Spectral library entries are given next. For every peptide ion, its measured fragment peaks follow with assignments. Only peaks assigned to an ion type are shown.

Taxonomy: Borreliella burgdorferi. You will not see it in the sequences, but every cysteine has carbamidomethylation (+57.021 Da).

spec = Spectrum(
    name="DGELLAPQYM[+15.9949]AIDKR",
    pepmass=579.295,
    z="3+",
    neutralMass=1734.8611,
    mz=[1137.574, 1073.575, 1040.522, 912.462, 848.463, 749.399, 661.347, 604.810, 602.363, 572.810, 569.291, 537.292, 415.183, 303.214, 302.099, 284.088, 175.119, 173.056, 145.061, 136.076, 102.055, 101.071],
    h=[19, 11, 11, 27, 14, 8, 14, 35, 9, 11, 100, 22, 10, 49, 49, 7, 14, 20, 9, 11, 16, 10],
    label=["y_9", "y_9-64", "y_8", "y_7", "y_7-64", "y_6", "y_11^2+", "y_10^2+", "y_5", "y_10-64^2+", "y_9^2+", "y_9-64^2+", "b_4", "y_2", "b_3", "b_3-18", "y_1", "b_2", "a_2", "imm. Y", "imm. E", "imm. Q"]
)
ID confidence: high, 99%

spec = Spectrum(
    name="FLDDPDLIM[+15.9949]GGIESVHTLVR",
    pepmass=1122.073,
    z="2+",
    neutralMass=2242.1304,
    mz=[1752.934, 1688.935, 1655.878, 1591.878, 1540.854, 1476.852, 1427.768, 1363.771, 1314.684, 1296.674, 1250.686, 1167.649, 1150.630, 1149.641, 1110.628, 1090.074, 1053.606, 1012.500, 940.523, 929.463, 876.971, 867.967, 844.972, 816.378, 811.480, 798.367, 788.383, 724.448, 703.295, 685.284, 625.379, 608.353, 586.290, 491.215, 488.320, 473.205, 443.142, 441.199, 439.256, 387.272, 376.188, 344.146, 328.115, 326.172, 274.188, 261.160, 233.165, 213.087, 185.092, 175.119, 120.081],
    h=[7, 14, 5, 7, 9, 13, 27, 47, 66, 7, 100, 90, 5, 4, 27, 7, 13, 3, 34, 10, 28, 5, 15, 26, 26, 3, 5, 10, 16, 8, 32, 3, 3, 17, 19, 3, 7, 10, 10, 9, 7, 6, 13, 31, 8, 14, 22, 26, 3, 16, 13],
    label=["y_16", "y_16-64", "y_15", "y_15-64", "y_14", "y_14-64", "y_13", "y_13-64", "y_12", "y_12-18", "y_12-64", "y_11", "y_11-17", "y_11-18", "y_10", "p-64^2+", "y_9", "b_9-64", "y_8", "b_8", "y_16^2+", "y_16-18^2+", "y_16-64^2+", "b_7", "y_7", "b_7-18", "a_7", "y_6", "b_6", "b_6-18", "y_5", "y_5-17", "int. PDLIM[+15.9949]", "b_4", "y_4", "b_4-18", "int. DDPD", "int. LDDP", "int. PDLI", "y_3", "b_3", "int. LDD", "int. DDP", "int. PDL", "y_2", "b_2", "a_2", "int. DP", "int. DP-28", "y_1", "imm. F"]
)
ID confidence: high, 99%

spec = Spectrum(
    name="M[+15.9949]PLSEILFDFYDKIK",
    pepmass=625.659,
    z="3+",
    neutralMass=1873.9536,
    mz=[1188.630, 1075.547, 928.480, 813.453, 800.422, 736.426, 687.340, 666.384, 659.344, 623.342, 574.255, 556.244, 541.193, 540.302, 538.282, 520.277, 510.255, 503.320, 427.222, 426.167, 410.172, 407.193, 388.293, 358.179, 330.167, 312.156, 294.182, 263.103, 260.197, 245.096, 244.130, 235.108, 217.082, 211.145, 183.149, 181.097, 147.113, 136.076, 130.086, 129.102, 120.081],
    h=[10, 33, 38, 27, 13, 16, 33, 24, 6, 27, 15, 11, 6, 8, 5, 7, 5, 13, 6, 12, 8, 8, 12, 9, 8, 9, 7, 19, 6, 11, 12, 12, 8, 5, 7, 9, 10, 12, 8, 36, 100],
    label=["y_9", "y_8", "y_7", "y_6", "b_7", "b_7-64", "b_6", "y_5", "a_6", "b_6-64", "b_5", "b_5-18", "int. DFYD", "int. PLSEI", "y_8^2+", "int. YDKI", "b_5-64", "y_4", "int. PLSE", "int. DFY", "int. FDF", "int. YDK", "y_3", "b_3", "int. LSE", "int. LSE-18", "b_3-64", "int. FD", "y_2", "b_2", "int. DK", "int. FD-28", "int. SE", "int. PL", "int. PL-28", "b_2-64", "y_1", "imm. Y", "y_1-17", "y_1-18", "imm. F"]
)
ID confidence: high, 99%

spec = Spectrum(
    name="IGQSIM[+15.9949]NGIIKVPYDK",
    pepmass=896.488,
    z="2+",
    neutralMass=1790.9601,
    mz=[1388.767, 1293.682, 1270.720, 1229.691, 1206.722, 1146.653, 1032.610, 930.473, 864.493, 862.506, 814.429, 749.421, 621.326, 522.258, 504.248, 481.278, 425.204, 386.206, 376.151, 368.194, 299.172, 262.140, 261.125, 233.129, 147.113, 129.102, 101.071],
    h=[43, 12, 15, 13, 13, 12, 9, 5, 7, 13, 7, 13, 18, 100, 7, 6, 10, 8, 15, 14, 7, 27, 6, 7, 8, 9, 6],
    label=["y_12-18", "y_11", "b_12", "y_11-64", "b_12-64", "y_10", "y_9", "b_9", "p-64^2+", "y_7", "b_15-18^2+", "y_6", "y_5", "y_4", "y_4-18", "b_5-18", "y_3", "b_4", "int. PYD", "b_4-18", "b_3", "y_2", "int. IM[+15.9949]", "int. IM[+15.9949]-28", "y_1", "y_1-18", "imm. Q"]
)
ID confidence: high, 99%

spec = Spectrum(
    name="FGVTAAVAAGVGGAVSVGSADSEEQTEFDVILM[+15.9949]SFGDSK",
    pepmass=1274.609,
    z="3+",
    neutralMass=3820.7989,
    mz=[1732.802, 1715.776, 1604.747, 1540.754, 1503.707, 1440.724, 1439.709, 1374.660, 1311.667, 1310.661, 1227.596, 1163.597, 1129.596, 1112.577, 1013.498, 949.496, 944.518, 900.416, 845.454, 836.415, 788.433, 787.331, 723.330, 717.394, 699.384, 646.360, 640.295, 628.345, 553.264, 547.289, 529.278, 406.194, 405.213, 234.145, 147.113, 129.102, 120.081],
    h=[11, 9, 23, 12, 24, 14, 14, 38, 16, 14, 41, 16, 21, 24, 58, 23, 24, 100, 33, 37, 26, 58, 24, 27, 20, 21, 88, 11, 18, 31, 19, 43, 9, 25, 11, 12, 14],
    label=["y_15", "y_15-17", "y_14", "y_14-64", "y_13", "y_13-64 M+1", "y_13-64", "y_12", "y_12-64 M+1", "y_12-64", "y_11", "y_11-64", "b_14", "y_10", "y_9", "y_9-64", "b_11", "y_8", "b_10", "y_8-64", "b_9", "y_7", "y_7-64", "b_8", "b_8-18", "b_7", "y_6", "b_7-18", "y_5", "b_6", "b_6-18", "y_4", "b_4", "y_2", "y_1", "y_1-18", "imm. F"]
)
ID confidence: high, 99%